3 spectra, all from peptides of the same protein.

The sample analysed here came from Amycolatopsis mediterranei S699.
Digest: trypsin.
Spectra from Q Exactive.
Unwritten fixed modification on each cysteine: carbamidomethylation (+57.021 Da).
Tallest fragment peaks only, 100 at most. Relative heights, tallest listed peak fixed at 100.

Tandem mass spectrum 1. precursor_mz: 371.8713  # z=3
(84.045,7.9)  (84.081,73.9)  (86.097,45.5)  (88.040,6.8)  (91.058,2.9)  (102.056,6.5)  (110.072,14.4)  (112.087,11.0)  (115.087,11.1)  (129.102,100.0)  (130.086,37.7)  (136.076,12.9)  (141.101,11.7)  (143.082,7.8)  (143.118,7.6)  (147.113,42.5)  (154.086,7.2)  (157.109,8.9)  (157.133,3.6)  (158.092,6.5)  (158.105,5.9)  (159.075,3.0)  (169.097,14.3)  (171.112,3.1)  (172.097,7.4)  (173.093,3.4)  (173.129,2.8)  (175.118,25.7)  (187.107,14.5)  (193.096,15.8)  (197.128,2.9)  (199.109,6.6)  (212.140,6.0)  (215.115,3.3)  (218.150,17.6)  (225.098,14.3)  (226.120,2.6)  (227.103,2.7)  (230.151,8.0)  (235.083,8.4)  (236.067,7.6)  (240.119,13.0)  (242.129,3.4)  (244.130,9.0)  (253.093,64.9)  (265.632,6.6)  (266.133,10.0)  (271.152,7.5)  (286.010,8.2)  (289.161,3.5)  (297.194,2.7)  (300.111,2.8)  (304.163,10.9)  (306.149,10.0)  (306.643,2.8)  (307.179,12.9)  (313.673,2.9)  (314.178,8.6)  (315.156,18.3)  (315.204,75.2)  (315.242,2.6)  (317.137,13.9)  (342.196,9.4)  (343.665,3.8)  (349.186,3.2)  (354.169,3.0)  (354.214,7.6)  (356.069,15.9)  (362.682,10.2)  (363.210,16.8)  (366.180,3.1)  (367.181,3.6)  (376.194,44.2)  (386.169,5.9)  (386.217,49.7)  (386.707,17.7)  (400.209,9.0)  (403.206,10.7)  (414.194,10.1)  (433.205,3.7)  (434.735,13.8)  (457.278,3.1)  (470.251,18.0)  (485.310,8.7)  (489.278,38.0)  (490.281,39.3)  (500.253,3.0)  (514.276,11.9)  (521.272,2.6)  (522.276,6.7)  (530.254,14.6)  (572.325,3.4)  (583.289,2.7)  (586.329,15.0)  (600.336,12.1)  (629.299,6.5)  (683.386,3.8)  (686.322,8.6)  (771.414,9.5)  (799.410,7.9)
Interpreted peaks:
147.11 → y1 +K
218.15 → y2 +A
315.20 → y3 +P
158.11 → y3++
485.31 → y5 +GI
600.34 → y6 +D
271.15 → b2 +RN
514.28 → b4 +DK
629.30 → b5 +D
315.16 → b5++
686.32 → b6 +G
343.67 → b6++
799.41 → b7 +I
400.21 → b7++
129.10 → y1-H2O
130.09 → y1-NH3
297.19 → y3-H2O
470.25 → y9-H2O++
306.15 → b5-H2O++
306.64 → b5-NH3++
771.41 → a7
84.08 → K-NH3 immonium
86.10 → L/I immonium
88.04 → D immonium
112.09 → R-NH3 immonium
Assignment: RNDKDGIPAK
Conf.: 0.99

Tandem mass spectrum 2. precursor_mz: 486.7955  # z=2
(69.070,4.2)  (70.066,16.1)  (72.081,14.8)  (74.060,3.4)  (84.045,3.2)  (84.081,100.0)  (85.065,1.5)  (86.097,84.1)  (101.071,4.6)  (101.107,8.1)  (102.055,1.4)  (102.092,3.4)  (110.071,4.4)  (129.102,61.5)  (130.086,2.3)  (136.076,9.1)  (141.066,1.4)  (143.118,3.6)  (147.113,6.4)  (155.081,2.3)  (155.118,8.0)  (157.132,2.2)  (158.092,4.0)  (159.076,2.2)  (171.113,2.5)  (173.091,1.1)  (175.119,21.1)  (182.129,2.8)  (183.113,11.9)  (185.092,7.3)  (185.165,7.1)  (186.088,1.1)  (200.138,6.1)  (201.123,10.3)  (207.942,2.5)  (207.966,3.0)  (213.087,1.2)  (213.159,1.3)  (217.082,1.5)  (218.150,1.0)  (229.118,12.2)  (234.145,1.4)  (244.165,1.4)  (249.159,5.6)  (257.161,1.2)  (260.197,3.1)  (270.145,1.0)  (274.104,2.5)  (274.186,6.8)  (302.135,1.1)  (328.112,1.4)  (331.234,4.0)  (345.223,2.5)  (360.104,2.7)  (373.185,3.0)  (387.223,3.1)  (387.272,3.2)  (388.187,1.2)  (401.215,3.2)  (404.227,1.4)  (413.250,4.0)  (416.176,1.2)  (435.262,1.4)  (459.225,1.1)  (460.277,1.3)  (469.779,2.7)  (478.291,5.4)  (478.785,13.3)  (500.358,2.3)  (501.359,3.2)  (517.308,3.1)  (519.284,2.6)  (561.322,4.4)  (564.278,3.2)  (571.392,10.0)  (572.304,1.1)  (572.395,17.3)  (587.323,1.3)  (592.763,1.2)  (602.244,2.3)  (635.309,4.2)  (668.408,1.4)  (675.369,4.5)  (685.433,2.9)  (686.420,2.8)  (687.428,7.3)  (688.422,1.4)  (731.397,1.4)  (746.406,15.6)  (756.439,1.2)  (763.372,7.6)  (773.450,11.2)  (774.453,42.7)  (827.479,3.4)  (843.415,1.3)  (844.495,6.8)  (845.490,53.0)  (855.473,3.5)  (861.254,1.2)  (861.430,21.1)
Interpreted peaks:
175.12 → y1 +R
274.19 → y2 +V
387.27 → y3 +I
500.36 → y4 +L
571.39 → y5 +A
686.42 → y6 +D
773.45 → y7 +S
387.22 → y7++
844.50 → y8 +A
200.14 → b2 +KA
158.09 → y1-NH3
257.16 → y2-NH3
668.41 → y6-H2O
182.13 → b2-H2O
183.11 → b2-NH3
270.15 → b3-NH3
101.11 → a1
274.10 → int. ASD
72.08 → V immonium
84.08 → K-NH3 immonium
86.10 → L/I immonium
Assignment: KASDALIVR
Conf.: 0.99
Further peaks fit a co-eluting peptide: IDANTEALK, charge 2, m/z 487.76; its peaks: y1 147.11, b2 229.12, y2 260.20, y3 331.23, y4 460.28, y5 561.32, y6 675.37, y7 746.41, y8 861.43

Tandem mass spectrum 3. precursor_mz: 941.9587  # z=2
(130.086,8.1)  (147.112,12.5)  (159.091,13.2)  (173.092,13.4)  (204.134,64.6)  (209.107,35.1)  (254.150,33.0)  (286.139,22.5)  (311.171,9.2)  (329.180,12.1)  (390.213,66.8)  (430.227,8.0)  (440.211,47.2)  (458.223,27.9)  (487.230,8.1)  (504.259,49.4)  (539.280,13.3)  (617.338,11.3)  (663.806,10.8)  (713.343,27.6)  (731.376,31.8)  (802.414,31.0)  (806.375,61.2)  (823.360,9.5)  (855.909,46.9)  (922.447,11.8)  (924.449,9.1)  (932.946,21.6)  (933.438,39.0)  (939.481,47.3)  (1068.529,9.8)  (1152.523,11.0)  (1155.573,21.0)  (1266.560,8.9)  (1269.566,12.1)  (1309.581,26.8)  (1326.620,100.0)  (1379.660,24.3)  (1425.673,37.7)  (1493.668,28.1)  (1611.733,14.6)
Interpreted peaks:
147.11 → y1 +K
204.13 → y2 +G
390.21 → y3 +W
504.26 → y4 +N
617.34 → y5 +I
731.38 → y6 +N
802.41 → y7 +A
939.48 → y8 +H
1068.53 → y9 +E
1155.57 → y10 +S
1326.62 → y12 +GN
663.81 → y12++
1425.67 → y13 +V
713.34 → y13++
1611.73 → y15 +GE
806.38 → y15++
855.91 → y16++ +V
173.09 → b2 +AT
329.18 → b4 +VG
458.22 → b5 +E
1152.52 → b12
1266.56 → b13 +N
1379.66 → b14 +I
1493.67 → b15 +N
130.09 → y1-NH3
487.23 → y4-NH3
922.45 → y8-NH3
1309.58 → y12-NH3
254.15 → b3-H2O
311.17 → b4-H2O
440.21 → b5-H2O
539.28 → b6-H2O
430.23 → a5
932.95 → p-H2O++
933.44 → p-NH3++
286.14 → int. VGE
159.09 → W immonium
Assignment: ATVGEVGNSEHANINWGK
Conf.: 0.99

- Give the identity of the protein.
  Large ribosomal subunit protein uL2 (rplB, A0A9R0NRE5).

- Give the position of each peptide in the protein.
  RNDKDGIPAK (69-78), ATVGEVGNSEHANINWGK (191-208), KASDALIVR (261-269).

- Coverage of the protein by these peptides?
  13% (37 of 278 residues).